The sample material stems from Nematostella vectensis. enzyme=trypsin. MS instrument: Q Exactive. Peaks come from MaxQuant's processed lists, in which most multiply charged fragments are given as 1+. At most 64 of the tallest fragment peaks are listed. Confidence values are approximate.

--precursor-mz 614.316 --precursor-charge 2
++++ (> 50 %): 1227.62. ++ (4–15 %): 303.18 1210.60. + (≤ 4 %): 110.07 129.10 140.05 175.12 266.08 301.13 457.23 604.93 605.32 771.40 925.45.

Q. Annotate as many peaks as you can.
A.
175.12: y1 +R
303.18: y2 +Q
771.40: y6
301.13: b2 +HY
457.23: b3 +R
925.45: b7
1227.62: p
110.07: imm H

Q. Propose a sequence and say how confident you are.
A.
1) HYRPEIEQR (0.99)

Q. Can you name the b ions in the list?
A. b2, b3 and b7.

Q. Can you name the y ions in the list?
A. y1, y2 and y6.